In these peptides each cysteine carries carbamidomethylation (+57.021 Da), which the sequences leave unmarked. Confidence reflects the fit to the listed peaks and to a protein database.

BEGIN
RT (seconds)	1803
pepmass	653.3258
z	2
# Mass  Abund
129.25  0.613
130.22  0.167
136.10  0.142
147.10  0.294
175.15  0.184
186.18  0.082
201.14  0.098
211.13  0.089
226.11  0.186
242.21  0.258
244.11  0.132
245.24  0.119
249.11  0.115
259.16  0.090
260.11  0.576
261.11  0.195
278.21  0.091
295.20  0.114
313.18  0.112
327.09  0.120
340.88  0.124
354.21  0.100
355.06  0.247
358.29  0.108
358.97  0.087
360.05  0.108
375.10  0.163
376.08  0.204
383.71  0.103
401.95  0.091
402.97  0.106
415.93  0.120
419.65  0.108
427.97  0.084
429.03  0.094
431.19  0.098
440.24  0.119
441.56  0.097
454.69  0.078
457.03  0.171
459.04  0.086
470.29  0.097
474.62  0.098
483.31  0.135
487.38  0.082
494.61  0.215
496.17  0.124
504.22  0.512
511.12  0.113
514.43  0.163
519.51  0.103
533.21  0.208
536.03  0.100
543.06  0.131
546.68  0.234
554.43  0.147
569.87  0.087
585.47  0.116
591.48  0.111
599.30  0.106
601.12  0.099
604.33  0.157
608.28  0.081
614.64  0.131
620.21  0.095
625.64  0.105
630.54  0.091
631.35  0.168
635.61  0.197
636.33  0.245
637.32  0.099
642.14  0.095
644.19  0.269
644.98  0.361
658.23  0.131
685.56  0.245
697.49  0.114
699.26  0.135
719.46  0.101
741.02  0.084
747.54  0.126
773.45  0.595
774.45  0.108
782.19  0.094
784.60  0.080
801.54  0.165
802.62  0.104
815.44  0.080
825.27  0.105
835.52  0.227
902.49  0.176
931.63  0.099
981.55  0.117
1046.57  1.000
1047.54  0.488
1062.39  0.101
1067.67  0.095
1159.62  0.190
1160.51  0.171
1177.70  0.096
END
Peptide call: ARFEPGN(deam)GTDLK
Assignment confidence: 0.98
PTMs: deamidation on N7
Monoisotopic mass: 1304.6361 Da
Error: +0.7 ppm
Matched intensity: 34%
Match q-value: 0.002
From protein: 5'-nucleotidase SurE (surE, A9VY48)
Taxon: Methylorubrum extorquens
Observed mass: 1304.637 Da
What each peak is: y1 = 147.10; y2 = 260.11; y5 = 533.21; b4 = 504.22; b5 = 601.12; b6 = 658.23; b7 = 773.45; b10 = 1046.57; b11 = 1159.62; y1-H2O = 129.25; y2-H2O = 242.21; b2-NH3 = 211.13; b3-NH3 or y3-NH3 = 358.29; y3 or b3 = 375.10; b7 13C = 774.45; b10 13C = 1047.54; b11 13C = 1160.51

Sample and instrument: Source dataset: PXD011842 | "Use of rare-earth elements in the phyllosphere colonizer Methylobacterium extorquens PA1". Organism(s): Methylorubrum extorquens PA1. Conditions of this sample: strain: PA1; material: bacterial cells. Proteins were proteolysed with trypsin. Acquired on Orbitrap Fusion with HCD. The fragment scans are low resolution (about ±0.5 m/z).